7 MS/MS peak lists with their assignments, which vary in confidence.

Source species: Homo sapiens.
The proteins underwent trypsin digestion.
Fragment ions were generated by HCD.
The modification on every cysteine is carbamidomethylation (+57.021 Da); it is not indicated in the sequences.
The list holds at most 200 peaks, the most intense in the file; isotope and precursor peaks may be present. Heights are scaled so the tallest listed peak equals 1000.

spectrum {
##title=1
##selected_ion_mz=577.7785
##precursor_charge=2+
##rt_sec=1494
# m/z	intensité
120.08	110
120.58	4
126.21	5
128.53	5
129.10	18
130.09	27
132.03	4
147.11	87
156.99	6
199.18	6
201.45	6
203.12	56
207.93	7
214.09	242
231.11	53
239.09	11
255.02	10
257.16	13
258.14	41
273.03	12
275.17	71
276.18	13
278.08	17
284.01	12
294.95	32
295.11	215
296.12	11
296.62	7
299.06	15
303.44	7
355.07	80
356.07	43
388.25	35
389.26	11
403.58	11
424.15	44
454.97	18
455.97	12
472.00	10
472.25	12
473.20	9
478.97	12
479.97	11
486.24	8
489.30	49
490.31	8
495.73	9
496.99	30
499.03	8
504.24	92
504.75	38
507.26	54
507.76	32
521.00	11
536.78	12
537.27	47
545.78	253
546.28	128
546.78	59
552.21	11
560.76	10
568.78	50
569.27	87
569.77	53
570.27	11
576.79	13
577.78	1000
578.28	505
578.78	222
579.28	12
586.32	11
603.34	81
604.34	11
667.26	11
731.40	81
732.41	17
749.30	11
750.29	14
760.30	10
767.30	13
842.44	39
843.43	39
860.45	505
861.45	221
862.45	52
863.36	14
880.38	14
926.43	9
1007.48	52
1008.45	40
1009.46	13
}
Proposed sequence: FM(+15.99)EQNTLQK 99%
Theoretical neutral mass: 1153.5438 Da; Explained intensity: 83%; From protein: Zinc finger protein 581 (ZNF581, Q9P0T4); Protein's organism: Homo sapiens; Order not shown by the fragments: none
Annotation:
y(1) 147.11
y(2) 275.17
y(3) 388.25
y(4) 489.30
y(5) 603.34
y(6) 731.40
y(7) 860.45
y(8) 1007.48
y(8)++ 504.24
b(2) 295.11
b(3) 424.15
b(4) 552.21
b(6) 767.30
b(7) 880.38
b(8) 1008.45
y(1)-H2O 129.10
y(1)-NH3 130.09
y(2)-H2O 257.16
y(2)-NH3 258.14
y(5)-NH3 586.32
y(7)-H2O 842.44
y(7)-NH3 843.43
y(8)-CH4SO++ 472.25
y(8)-NH3++ 495.73
b(2)-CH4SO 231.11
b(6)-H2O 749.30
b(7)-NH3 863.36
precursor-CH4SO++ 545.78
precursor-H2O++ 568.78
precursor-NH3++ 569.27
precursor++ 577.78
int. EQNT 473.20
imm F 120.08
y(2) iso1 276.18
b(2) iso1 296.12
y(3) iso1 389.26
y(4) iso1 490.31
y(8)++ iso1 504.75
precursor-CH4SO++ iso1 546.28
precursor-CH4SO++ iso2 546.78
precursor-NH3++ iso1 569.77
precursor++ iso1 578.28
precursor++ iso2 578.78
precursor++ iso3 579.28
y(5) iso1 604.34
y(7) iso1 861.45
y(7) iso2 862.45
b(8) iso1 1009.46

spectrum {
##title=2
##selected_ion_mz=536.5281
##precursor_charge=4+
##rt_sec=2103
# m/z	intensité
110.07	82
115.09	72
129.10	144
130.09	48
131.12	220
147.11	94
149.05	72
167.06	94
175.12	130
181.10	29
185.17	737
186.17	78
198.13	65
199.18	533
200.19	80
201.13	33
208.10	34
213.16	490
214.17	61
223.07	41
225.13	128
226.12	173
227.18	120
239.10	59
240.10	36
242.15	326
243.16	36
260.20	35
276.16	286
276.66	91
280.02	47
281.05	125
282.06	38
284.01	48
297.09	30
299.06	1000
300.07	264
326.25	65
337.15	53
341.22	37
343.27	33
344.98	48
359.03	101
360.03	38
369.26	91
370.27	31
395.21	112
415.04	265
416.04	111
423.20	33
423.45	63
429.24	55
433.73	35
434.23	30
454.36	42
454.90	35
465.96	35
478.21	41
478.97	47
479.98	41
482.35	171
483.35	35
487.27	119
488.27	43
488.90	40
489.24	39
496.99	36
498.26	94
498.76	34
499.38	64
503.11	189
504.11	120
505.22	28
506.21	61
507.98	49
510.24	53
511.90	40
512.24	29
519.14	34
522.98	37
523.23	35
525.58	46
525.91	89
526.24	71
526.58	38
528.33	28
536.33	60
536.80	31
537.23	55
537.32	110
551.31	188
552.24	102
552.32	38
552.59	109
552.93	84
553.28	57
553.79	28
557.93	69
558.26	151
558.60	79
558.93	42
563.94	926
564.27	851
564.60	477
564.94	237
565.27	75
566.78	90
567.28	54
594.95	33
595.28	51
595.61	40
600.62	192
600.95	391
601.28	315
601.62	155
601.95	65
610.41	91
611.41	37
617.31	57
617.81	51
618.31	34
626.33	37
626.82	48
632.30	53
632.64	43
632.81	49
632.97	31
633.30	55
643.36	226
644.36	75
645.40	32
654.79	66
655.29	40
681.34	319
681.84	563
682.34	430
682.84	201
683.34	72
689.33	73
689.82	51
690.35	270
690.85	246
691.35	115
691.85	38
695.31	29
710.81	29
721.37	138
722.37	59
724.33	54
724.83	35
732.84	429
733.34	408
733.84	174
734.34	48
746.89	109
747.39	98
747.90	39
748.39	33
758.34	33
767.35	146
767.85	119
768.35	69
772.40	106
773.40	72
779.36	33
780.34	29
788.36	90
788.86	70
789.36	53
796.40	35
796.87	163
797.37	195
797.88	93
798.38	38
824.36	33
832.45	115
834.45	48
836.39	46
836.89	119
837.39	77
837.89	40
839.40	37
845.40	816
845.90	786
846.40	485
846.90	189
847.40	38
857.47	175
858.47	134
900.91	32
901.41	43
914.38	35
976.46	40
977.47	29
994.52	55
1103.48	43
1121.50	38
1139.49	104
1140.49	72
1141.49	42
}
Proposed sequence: LVLQPQSNMHETVDGYRR 99%
Theoretical neutral mass: 2142.0640 Da; Explained intensity: 40%; From protein: Exocyst complex component 6 (EXOC6, Q8TAG9); Protein's organism: Homo sapiens; Order not shown by the fragments: L1-V2, H10-E11, T12-D14, G15-R17
Annotation:
y(1) 175.12
y(4) 551.31
y(4)++ 276.16
y(7)++ 433.73
y(9)++ 566.78
y(10)++ 632.30
y(11)++ 689.33
y(12)++ 732.84
y(12)+++ 488.90
y(13)++ 796.87
y(14)++ 845.40
y(14)+++ 563.94
b(2) 213.16
b(3) 326.25
y(12)-NH3++ 724.33
y(13)-NH3++ 788.36
y(14)-H2O++ 836.39
y(14)-NH3++ 836.89
y(15)-NH3++ 900.91
a(2) 185.17
int. VLQ 341.22
imm H 110.07
a(2) iso1 186.17
b(2) iso1 214.17
y(4)++ iso1 276.66
y(7)++ iso1 434.23
y(14)+++ iso1 564.27
y(14)+++ iso2 564.60
y(14)+++ iso3 564.94
y(9)++ iso1 567.28
y(11)++ iso1 689.82
y(12)-NH3++ iso1 724.83
y(12)++ iso1 733.34
y(12)++ iso2 733.84
y(12)++ iso3 734.34
y(13)-NH3++ iso1 788.86
y(13)-NH3++ iso2 789.36
y(13)++ iso1 797.37
y(13)++ iso2 797.88
y(13)++ iso3 798.38
y(14)-NH3++ iso1 837.39
y(14)-NH3++ iso2 837.89
y(14)++ iso1 845.90
y(14)++ iso2 846.40
y(14)++ iso3 846.90
y(15)-NH3++ iso1 901.41

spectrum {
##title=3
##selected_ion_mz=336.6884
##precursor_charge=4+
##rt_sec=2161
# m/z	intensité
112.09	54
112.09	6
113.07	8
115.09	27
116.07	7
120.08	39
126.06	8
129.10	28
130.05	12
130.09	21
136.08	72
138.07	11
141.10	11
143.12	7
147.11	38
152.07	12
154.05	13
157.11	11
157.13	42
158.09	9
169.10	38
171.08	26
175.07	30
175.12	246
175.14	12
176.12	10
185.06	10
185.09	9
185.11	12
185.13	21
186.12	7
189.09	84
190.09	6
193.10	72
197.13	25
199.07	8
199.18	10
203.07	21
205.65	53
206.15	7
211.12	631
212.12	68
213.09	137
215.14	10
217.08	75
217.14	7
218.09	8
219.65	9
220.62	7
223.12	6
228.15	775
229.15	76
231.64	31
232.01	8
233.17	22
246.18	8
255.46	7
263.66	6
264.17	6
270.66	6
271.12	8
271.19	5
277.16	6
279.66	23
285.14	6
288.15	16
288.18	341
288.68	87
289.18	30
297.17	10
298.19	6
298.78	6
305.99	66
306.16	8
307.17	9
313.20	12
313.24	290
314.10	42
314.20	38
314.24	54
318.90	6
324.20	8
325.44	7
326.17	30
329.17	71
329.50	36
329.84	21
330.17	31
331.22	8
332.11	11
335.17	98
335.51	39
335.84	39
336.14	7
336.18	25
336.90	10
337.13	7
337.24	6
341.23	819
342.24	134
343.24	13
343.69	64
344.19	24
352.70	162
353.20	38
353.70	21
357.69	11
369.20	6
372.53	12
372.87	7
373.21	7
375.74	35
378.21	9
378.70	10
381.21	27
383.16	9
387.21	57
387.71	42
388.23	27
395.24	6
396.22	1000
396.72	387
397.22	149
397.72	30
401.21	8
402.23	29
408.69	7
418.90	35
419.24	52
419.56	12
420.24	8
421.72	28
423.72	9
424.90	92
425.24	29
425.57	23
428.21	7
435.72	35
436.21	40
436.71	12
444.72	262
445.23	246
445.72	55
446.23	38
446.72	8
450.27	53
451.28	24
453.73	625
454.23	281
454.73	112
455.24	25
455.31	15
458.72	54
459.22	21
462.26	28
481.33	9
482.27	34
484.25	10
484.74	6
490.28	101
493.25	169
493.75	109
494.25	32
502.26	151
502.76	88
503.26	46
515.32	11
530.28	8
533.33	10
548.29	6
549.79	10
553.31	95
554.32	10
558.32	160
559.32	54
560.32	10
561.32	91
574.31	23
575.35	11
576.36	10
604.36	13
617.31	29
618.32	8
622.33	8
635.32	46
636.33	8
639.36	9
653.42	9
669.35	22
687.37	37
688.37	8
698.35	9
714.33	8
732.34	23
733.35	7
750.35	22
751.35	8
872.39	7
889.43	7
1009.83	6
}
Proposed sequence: ARLPDSELMRR 99%
Theoretical neutral mass: 1342.7140 Da; Explained intensity: 76%; From protein: Protrudin (ZFYVE27, Q5T4F4); Protein's organism: Homo sapiens; Order not shown by the fragments: none
Annotation:
y(1) 175.12
y(2) 331.22
y(3) 462.26
y(3)++ 231.64
y(4) 575.35
y(4)++ 288.18
y(5)++ 352.70
y(6)++ 396.22
y(7)++ 453.73
y(8)++ 502.26
y(10)+++ 424.90
b(2) 228.15
b(3) 341.23
b(4)++ 219.65
b(5) 553.31
b(5)++ 277.16
y(1)-H2O 157.11
y(1)-NH3 158.09
y(2)-NH3 314.20
y(3)-NH3++ 223.12
y(4)-NH3 558.32
y(4)-NH3++ 279.66
y(5)-NH3 687.37
y(5)-H2O++ 343.69
y(6)-H2O++ 387.21
y(7)-NH3 889.43
y(7)-H2O++ 444.72
y(8)-H2O++ 493.25
b(2)-NH3 211.12
b(3)-NH3 324.20
b(6)-H2O 622.33
a(3) 313.24
int. DS-CO 175.07
int. DS-H2O 185.06
int. PD-CO 185.09
int. SE-CO 189.09
int. SE-H2O 199.07
int. DS 203.07
int. PD 213.09
int. SE 217.08
int. MR 288.15
int. DSE-H2O 314.10
int. LPD 326.17
int. SEL 330.17
int. DSE 332.11
int. RLPD 482.27
int. ELMR 530.28
imm R-NH3 112.09
y(1) iso1 176.12
int. SE-CO iso1 190.09
b(2)-NH3 iso1 212.12
int. SE iso1 218.09
b(2) iso1 229.15
y(4)++ iso1 288.68
y(4)++ iso2 289.18
a(3) iso1 314.24
b(3) iso1 342.24
b(3) iso2 343.24
y(5)++ iso1 353.20
y(5)++ iso2 353.70
y(6)-H2O++ iso1 387.71
y(6)++ iso1 396.72
y(6)++ iso2 397.22
y(6)++ iso3 397.72
y(10)+++ iso1 425.24
y(10)+++ iso2 425.57
y(7)++ iso1 454.23
y(7)++ iso2 454.73
y(7)++ iso3 455.24
y(8)-H2O++ iso1 493.75
y(8)-H2O++ iso2 494.25
y(8)++ iso1 502.76
y(8)++ iso2 503.26
b(5) iso1 554.32
y(4)-NH3 iso1 559.32
y(4)-NH3 iso2 560.32

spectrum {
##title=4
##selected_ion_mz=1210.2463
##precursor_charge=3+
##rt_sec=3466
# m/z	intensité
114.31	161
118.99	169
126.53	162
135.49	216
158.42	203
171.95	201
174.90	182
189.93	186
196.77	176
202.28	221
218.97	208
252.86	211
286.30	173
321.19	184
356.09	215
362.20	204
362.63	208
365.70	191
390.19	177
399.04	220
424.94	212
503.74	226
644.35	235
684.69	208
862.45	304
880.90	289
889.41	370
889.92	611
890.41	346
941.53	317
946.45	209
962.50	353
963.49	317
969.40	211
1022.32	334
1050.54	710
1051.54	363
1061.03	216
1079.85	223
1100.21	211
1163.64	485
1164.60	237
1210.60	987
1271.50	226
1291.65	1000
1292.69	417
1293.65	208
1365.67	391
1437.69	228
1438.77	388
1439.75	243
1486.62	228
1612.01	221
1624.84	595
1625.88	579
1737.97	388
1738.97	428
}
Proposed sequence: ITGGSHFYVSDEAQNNGLIDAFGALTSGNTDLSQK at M+1 50%; alternatively ITGGSHFYVSDEAQNN(+0.98)GLIDAFGALTSGNTDLSQK 5%; alternatively anything else 45%
Annotation for the leading candidate:
y(3) 362.20
y(13) 1291.65

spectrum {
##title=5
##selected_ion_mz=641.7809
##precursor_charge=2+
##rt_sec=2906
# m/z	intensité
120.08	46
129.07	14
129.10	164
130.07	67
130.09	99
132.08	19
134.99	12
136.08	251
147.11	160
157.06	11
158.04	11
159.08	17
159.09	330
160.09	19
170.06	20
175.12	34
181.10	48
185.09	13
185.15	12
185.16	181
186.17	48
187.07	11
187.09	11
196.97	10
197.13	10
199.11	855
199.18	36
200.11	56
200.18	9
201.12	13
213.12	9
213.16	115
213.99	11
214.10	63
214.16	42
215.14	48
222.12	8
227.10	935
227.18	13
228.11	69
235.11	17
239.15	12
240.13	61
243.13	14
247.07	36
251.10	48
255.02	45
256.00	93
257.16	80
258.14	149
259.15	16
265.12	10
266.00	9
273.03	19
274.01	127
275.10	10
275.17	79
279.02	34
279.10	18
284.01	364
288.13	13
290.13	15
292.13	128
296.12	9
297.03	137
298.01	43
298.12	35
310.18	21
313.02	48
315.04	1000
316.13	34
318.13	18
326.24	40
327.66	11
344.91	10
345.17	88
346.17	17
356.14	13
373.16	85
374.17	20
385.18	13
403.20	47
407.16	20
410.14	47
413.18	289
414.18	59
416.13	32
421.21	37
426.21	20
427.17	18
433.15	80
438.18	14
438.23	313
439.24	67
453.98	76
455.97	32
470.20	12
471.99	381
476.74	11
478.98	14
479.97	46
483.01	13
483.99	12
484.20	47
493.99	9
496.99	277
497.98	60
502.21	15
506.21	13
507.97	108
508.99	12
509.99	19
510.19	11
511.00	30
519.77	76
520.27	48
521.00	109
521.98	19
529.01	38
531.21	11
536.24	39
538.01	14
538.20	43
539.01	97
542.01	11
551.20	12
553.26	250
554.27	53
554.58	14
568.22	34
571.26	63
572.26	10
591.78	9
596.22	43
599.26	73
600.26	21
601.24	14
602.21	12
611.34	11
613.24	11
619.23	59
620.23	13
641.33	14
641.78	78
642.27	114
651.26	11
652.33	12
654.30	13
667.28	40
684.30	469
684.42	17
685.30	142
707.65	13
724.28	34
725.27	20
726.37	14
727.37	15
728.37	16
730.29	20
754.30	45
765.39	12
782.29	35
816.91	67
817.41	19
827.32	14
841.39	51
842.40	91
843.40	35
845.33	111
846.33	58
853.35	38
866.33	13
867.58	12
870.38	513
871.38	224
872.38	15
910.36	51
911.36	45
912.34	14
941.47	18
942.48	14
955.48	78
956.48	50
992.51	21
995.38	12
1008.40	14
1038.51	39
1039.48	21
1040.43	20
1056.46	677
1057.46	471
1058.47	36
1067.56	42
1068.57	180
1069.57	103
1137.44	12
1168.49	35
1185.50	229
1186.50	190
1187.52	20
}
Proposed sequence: PEWWMDYQK 99%
Theoretical neutral mass: 1281.5488 Da; Explained intensity: 58%; From protein: Proenkephalin-A (PENK, P01210); Protein's organism: Homo sapiens; Order not shown by the fragments: none
Annotation:
y(1) 147.11
y(2) 275.17
y(3) 438.23
y(4) 553.26
y(5) 684.30
y(6) 870.38
y(7) 1056.46
y(8) 1185.50
b(2) 227.10
b(3) 413.18
b(4) 599.26
b(5) 730.29
b(6) 845.33
b(7) 1008.40
y(1)-H2O 129.10
y(1)-NH3 130.09
y(2)-H2O 257.16
y(2)-NH3 258.14
y(3)-NH3 421.21
y(4)-NH3 536.24
y(5)-NH3 667.28
y(6)-NH3 853.35
b(6)-H2O 827.32
a(2) 199.11
a(3) 385.18
a(4) 571.26
precursor++ 641.78
int. MD 247.07
int. DY-CO 251.10
int. DY 279.10
int. EW-CO 288.13
int. WM-CO 290.13
int. YQ 292.13
int. EW-H2O 298.12
int. EW 316.13
int. WM 318.13
int. WW-CO 345.17
int. WW 373.16
int. DYQ 407.16
int. MDY 410.14
int. WMD 433.15
int. EWW-H2O 484.20
int. EWW 502.21
int. MDYQ 538.20
int. WMDY 596.22
int. WWMD 619.23
imm Y 136.08
imm W 159.09
imm W iso1 160.09
a(2) iso1 200.11
b(2) iso1 228.11
y(2)-NH3 iso1 259.15
int. WW-CO iso1 346.17
int. WW iso1 374.17
b(3) iso1 414.18
y(3) iso1 439.24
y(4) iso1 554.27
a(4) iso1 572.26
b(4) iso1 600.26
int. WWMD iso1 620.23
y(5) iso1 685.30
b(6) iso1 846.33
y(6) iso1 871.38
y(6) iso2 872.38
y(7) iso1 1057.46
y(7) iso2 1058.47
y(8) iso1 1186.50

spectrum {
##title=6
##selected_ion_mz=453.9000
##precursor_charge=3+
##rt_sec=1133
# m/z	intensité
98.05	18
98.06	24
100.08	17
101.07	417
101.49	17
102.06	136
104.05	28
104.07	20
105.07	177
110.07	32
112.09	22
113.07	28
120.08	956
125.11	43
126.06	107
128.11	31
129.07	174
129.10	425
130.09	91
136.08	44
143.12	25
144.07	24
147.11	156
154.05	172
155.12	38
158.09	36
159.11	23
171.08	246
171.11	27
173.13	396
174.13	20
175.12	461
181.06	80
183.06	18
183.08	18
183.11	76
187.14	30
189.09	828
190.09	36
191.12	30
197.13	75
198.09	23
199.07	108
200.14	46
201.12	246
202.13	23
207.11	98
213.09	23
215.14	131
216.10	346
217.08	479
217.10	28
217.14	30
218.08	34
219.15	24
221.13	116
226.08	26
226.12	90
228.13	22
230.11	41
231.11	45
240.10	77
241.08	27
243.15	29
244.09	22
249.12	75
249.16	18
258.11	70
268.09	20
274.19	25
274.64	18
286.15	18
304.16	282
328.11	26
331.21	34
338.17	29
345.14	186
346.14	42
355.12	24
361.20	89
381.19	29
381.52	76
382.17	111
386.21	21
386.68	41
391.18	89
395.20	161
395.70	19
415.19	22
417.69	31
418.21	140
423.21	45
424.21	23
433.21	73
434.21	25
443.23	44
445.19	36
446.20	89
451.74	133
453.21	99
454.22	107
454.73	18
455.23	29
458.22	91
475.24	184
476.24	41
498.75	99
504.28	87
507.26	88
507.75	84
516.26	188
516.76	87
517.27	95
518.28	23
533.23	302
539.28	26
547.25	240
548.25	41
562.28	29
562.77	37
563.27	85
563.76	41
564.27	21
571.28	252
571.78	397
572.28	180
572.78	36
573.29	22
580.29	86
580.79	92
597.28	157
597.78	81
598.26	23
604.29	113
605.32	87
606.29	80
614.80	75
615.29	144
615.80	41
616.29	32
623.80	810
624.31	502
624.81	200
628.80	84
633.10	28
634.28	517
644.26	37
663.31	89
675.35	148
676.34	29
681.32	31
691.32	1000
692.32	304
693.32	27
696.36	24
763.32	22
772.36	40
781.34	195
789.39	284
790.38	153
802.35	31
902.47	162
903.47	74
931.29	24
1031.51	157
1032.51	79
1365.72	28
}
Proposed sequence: LSQEINKNEER 99%
Theoretical neutral mass: 1358.6790 Da; Explained intensity: 39%; From protein: Lymphocyte cytosolic protein 2 (LCP2, Q13094); Protein's organism: Homo sapiens; Order not shown by the fragments: none
Annotation:
y(1) 175.12
y(2) 304.16
y(3) 433.21
y(4) 547.25
y(5) 675.35
y(5)++ 338.17
y(6) 789.39
y(6)++ 395.20
y(7) 902.47
y(7)++ 451.74
y(8) 1031.51
y(8)++ 516.26
y(9)++ 580.29
y(10)++ 623.80
b(2) 201.12
b(4) 458.22
y(1)-NH3 158.09
y(2)-H2O 286.15
y(6)-NH3 772.36
y(6)-NH3++ 386.68
y(7)-NH3++ 443.23
y(8)-H2O++ 507.26
y(9)-H2O++ 571.28
y(9)-NH3++ 571.78
y(10)-H2O++ 614.80
y(10)-NH3++ 615.29
b(2)-H2O 183.11
a(2) 173.13
int. SQE 345.14
imm Q 101.07
imm E 102.06
imm R-NH3 112.09
a(2) iso1 174.13
b(2) iso1 202.13
int. SQE iso1 346.14
y(6)++ iso1 395.70
y(3) iso1 434.21
y(8)-H2O++ iso1 507.75
y(8)++ iso1 516.76
y(4) iso1 548.25
y(9)-NH3++ iso1 572.28
y(9)-NH3++ iso2 572.78
y(10)-NH3++ iso1 615.80
y(10)++ iso1 624.31
y(10)++ iso2 624.81
y(6) iso1 790.38
y(7) iso1 903.47

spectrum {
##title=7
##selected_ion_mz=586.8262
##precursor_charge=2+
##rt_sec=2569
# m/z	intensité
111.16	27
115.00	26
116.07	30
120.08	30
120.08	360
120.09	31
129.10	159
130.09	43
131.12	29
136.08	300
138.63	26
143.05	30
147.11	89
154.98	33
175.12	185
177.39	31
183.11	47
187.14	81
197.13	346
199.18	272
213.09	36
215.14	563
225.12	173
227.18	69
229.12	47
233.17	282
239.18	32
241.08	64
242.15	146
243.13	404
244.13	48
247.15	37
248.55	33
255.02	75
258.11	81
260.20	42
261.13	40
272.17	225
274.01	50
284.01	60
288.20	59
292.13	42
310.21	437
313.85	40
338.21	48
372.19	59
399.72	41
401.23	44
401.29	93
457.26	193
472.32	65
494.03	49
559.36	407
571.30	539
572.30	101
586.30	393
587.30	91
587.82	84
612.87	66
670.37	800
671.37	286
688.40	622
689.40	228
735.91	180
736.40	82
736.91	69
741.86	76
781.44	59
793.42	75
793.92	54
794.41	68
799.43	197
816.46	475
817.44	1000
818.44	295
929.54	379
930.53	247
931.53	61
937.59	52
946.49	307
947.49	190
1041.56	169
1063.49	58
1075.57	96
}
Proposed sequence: ELLQ(+0.98)ESALIR 75%; alternatively ELLQESALIR at M+1 15%
From protein: Heat shock protein 75 kDa, mitochondrial (TRAP1, Q12931); Protein's organism: Homo sapiens
Annotation for the leading candidate:
y(1) 175.12
y(2) 288.20
y(3) 401.29
y(4) 472.32
y(5) 559.36
y(6) 688.40
y(7) 817.44
y(8) 930.53
b(2) 243.13
y(7)-H2O 799.43
y(8)-NH3++ 457.26
b(2)-H2O 225.12
b(3)-H2O 338.21
a(2) 215.14
b(2) iso1 244.13
y(6) iso1 689.40
y(7) iso1 818.44
y(8) iso1 931.53